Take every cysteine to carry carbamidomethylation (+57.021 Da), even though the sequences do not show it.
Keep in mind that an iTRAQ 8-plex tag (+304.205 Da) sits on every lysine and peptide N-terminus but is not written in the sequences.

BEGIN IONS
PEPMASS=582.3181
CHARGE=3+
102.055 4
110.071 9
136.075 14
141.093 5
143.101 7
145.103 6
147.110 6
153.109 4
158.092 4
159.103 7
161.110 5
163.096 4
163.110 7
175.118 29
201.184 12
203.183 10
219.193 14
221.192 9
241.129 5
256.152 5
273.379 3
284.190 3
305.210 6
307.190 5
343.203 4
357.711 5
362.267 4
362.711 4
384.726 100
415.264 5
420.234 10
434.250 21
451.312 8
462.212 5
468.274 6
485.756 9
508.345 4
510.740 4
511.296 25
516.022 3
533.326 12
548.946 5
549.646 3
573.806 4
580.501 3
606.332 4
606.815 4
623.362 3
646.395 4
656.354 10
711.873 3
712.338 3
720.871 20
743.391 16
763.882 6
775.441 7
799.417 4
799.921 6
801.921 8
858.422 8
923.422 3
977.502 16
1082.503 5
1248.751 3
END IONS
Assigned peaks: y1 175.118; y3 343.203; y5 511.296; y5²⁺ 256.152; y7²⁺ 384.726; y9²⁺ 485.756; y11²⁺ 606.815; y12²⁺ 656.354; b1 434.250; b2 533.326; b3 646.395; b4 775.441; b6 977.502; y1-NH3 158.092; y10-NH3 1082.503; immonium E 102.055; cleaved tag 305.210
Putative peptide: EVLESN[Deamidated]TRPAPAR
Confidence: 0.99
Molecular formula: C67[13C]7H125N22[15N]O25
Bonds covered: 8 of 12
Source protein: Large ribosomal subunit protein uL10-like insertion domain-containing protein (PTTT1_LOCUS16988, A0A8J9X1H6)
Organism: Phaeodactylum tricornutum
Order not shown by the fragments: S5-N6, T7-R8, P9-A10, P11-A12

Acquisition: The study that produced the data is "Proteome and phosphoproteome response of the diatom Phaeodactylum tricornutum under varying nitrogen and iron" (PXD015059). Organism(s): Phaeodactylum tricornutum. Recorded for this sample: material: cells. The peptides result from digestion with trypsin. Data acquired on LTQ Orbitrap Velos.